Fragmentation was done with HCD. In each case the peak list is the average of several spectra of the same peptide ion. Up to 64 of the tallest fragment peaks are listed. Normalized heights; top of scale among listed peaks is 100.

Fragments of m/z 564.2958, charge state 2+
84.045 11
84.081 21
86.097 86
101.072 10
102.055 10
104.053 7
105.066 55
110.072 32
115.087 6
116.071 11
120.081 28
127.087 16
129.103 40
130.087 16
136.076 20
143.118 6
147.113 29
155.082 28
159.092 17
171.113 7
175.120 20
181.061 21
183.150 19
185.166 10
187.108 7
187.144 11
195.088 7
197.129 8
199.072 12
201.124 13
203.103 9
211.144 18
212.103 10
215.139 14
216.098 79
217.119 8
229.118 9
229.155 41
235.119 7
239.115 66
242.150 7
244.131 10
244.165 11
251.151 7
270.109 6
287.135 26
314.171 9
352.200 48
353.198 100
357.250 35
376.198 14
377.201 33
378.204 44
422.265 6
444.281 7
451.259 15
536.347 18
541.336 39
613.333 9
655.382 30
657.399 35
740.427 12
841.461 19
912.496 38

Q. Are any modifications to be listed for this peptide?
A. None to report.

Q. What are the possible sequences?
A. SQAWNPSPLK (99%)

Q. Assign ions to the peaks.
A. 147.113 = y1, 357.250 = y3, 444.281 = y4, 541.336 = y5, 655.382 = y6, 841.461 = y7, 912.496 = y8, 216.098 = b2, 287.135 = b3, 129.103 = y1-H2O, 130.087 = y1-NH3, 199.072 = b2-NH3, 270.109 = b3-NH3, 84.045 = immonium Q-NH3, 84.081 = immonium K-NH3, 86.097 = immonium L/I, 101.072 = immonium Q, 159.092 = immonium W

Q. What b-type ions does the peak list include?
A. b2 and b3.

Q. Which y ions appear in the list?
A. y1, y3, y4, y5, y6, y7 and y8.

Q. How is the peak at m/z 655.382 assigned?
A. The m/z 655.382 peak is y6, meaning the last 6 residues (NPSPLK), charge 1+.

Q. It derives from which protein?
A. Probable ABC transporter periplasmic-binding protein SapA (sapA, Q47622), residues 386 to 395.